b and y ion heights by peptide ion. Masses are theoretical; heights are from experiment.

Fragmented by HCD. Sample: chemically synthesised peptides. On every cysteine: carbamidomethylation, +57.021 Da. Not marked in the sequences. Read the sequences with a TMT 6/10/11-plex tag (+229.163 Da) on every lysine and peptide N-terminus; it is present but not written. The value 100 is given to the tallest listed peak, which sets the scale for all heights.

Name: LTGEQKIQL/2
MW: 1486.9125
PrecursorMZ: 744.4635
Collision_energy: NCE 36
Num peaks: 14
260.160 4 y2
343.254 87 b1
444.302 27 b2
501.323 11 b3
558.345 100 b6++
614.887 84 b7++
630.366 32 b4
678.916 82 b8++
758.425 25 b5
858.561 21 y5
987.604 5 y6
1044.625 24 y7
1115.682 5 b6
1145.673 47 y8

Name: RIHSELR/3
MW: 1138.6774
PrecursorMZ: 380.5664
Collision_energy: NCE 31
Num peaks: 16
175.119 59 y1
193.639 18 b1++
250.181 1 b2++
288.203 78 y2
318.711 12 b3++
321.172 13 y5++
362.227 11 b4++
377.714 3 y6++
386.271 7 b1
417.246 16 y3
426.748 100 b5++
499.355 2 b2
504.278 76 y4
641.337 17 y5
754.421 8 y6
852.489 3 b5

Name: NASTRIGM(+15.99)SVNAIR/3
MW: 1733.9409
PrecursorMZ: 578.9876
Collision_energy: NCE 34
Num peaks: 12
175.119 100 y1
344.213 11 b1
380.219 33 b5++
473.283 11 y4
502.282 22 b3
572.352 33 y5
582.306 11 b9++
659.383 22 y6
688.861 22 b11++
724.380 44 b12++
759.431 11 b5
780.922 11 b13++

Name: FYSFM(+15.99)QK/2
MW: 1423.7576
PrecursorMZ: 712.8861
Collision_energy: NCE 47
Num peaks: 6
376.276 41 y1
377.239 100 b1
504.334 15 y2
540.302 36 b2
627.334 33 b3
774.402 9 b4

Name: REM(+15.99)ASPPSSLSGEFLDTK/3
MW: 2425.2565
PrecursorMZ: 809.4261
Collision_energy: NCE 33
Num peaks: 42
258.161 1 b2++
331.678 2 b3++
367.197 2 b4++
376.276 34 y1
386.271 3 b1
410.713 9 b5++
426.755 2 y5++
459.239 5 b6++
477.323 100 y2
507.766 5 b7++
515.314 3 b2
519.787 5 y7++
551.282 10 b8++
563.303 14 y8++
592.350 94 y3
594.798 34 b9++
619.845 11 y9++
651.340 24 b10++
662.349 2 b3
663.361 13 y10++
694.856 22 b11++
705.434 60 y4
723.366 13 b12++
733.386 2 b4
787.888 49 b13++
803.930 25 y13++
820.418 14 b5
852.503 35 y5
861.422 17 b14++
917.964 4 b15++
975.477 7 b16++
981.545 7 y6
1038.567 20 y7
1101.556 1 b8
1125.599 22 y8
1188.588 4 b9
1238.683 3 y9
1301.672 1 b10
1325.715 3 y10
1412.747 2 y11
1509.800 2 y12
1574.768 2 b13

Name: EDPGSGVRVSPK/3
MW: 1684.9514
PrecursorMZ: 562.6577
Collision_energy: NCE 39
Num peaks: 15
237.168 3 y2++
359.213 7 b1
376.276 5 y1
473.328 14 y2
474.240 54 b2
486.314 2 y7++
514.272 5 b8++
560.361 8 y3
606.867 100 y10++
628.314 2 b4
659.429 5 y4
664.380 2 y11++
715.346 2 b5
772.367 6 b6
871.436 2 b7

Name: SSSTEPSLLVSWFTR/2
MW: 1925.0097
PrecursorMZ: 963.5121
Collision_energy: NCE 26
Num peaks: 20
175.119 13 y1
317.202 25 b1
404.234 11 b2
491.266 12 b3
592.314 15 b4
696.346 15 y5
721.357 100 b5
795.415 9 y6
905.441 8 b7
908.499 10 y7
1018.525 15 b8
1021.583 5 y8
1131.609 14 b9
1205.668 98 y10
1230.678 21 b10
1317.710 10 b11
1334.710 15 y11
1435.758 11 y12
1522.790 10 y13
1609.822 13 y14

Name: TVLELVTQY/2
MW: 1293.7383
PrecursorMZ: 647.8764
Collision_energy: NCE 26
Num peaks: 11
182.081 3 y1
310.140 14 y2
411.187 17 y3
430.286 3 b2
510.256 1 y4
543.370 5 b3
672.413 44 b4
785.497 91 b5
884.565 100 b6
985.613 37 b7
1113.672 3 b8